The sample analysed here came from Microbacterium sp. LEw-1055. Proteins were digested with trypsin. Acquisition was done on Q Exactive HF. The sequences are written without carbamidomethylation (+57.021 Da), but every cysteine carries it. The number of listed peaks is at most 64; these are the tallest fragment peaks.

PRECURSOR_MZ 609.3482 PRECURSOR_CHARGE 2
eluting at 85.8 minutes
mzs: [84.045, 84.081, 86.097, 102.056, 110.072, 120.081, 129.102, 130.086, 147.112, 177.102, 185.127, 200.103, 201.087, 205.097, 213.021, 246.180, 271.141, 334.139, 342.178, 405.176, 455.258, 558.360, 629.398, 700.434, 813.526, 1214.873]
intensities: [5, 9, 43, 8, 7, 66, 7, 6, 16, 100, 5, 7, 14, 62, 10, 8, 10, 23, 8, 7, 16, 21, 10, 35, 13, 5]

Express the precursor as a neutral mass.
Subtract 1.00728 from the m/z and multiply the result by 2: 1216.682 Da.

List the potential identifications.
GFEALAAGAALVK [99%]

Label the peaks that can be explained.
{"84.045": "immonium E-H2O", "84.081": "immonium K-NH3", "86.097": "immonium L/I", "102.056": "immonium E", "120.081": "immonium F", "129.102": "y1-H2O", "130.086": "y1-NH3", "147.112": "y1", "177.102": "a2", "185.127": "AL internal", "200.103": "AAG internal", "201.087": "EA internal", "205.097": "b2", "246.180": "y2", "271.141": "AAGA internal", "334.139": "b3", "405.176": "b4", "558.360": "y6", "629.398": "y7", "700.434": "y8", "813.526": "y9"}

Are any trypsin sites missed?
Missed cleavages: none.

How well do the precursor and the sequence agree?
theoretical_mz=609.3481; error=+0.2 ppm.